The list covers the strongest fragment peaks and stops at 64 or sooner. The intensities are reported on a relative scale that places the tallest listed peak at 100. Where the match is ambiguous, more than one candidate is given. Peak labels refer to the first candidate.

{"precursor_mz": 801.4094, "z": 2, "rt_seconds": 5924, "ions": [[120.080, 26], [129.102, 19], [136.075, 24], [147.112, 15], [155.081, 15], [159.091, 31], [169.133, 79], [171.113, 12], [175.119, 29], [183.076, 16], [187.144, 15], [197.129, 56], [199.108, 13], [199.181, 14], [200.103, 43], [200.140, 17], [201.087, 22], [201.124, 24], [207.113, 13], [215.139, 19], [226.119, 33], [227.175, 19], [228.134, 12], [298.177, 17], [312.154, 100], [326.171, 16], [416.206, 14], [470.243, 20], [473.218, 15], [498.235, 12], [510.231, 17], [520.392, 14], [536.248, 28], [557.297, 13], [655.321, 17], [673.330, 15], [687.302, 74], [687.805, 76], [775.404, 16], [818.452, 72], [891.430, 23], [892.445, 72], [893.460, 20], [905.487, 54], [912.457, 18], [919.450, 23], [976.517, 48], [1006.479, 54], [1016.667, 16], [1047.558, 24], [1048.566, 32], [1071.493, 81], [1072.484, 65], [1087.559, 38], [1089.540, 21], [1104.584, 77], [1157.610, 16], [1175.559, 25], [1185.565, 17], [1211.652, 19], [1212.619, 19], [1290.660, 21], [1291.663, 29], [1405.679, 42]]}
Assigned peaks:
  312.154 b3
  169.133 a2
  1104.584 y11
  818.452 y7
  197.129 b2
  905.487 y8
  976.517 y9
  200.103 internal GAA
  1405.679 y13
  1087.559 y11-17
  159.091 imm. W
  175.119 y1
  1291.663 y12 isotope
  120.080 imm. F
  1047.558 y10
  1290.660 y12
  470.243 a4
  498.235 b4
ID: PVDWGAASPAIQSFR
Probability: 0.99
Theoretical neutral mass: 1600.7998 Da; Error: +2.8 ppm; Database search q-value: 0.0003; From protein: Gamma-crystallin S (Crygs, O35486); Organism: Mus musculus; Residues whose order the peaks leave open: P1-V2, P9-F14

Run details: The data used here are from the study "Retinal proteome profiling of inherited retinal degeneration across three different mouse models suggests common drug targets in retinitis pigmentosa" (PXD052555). The biological source of the sample is Mus musculus. Sample details: material: retina; genotype: wild type; health: healthy; time: postnatal day 38; setting: dark rearing to postnatal day 28, then cyclic light rearing for 9 days; sex: female. The peptides result from digestion with trypsin. The mass spectrometer used was Q Exactive, with HCD as the fragmentation method.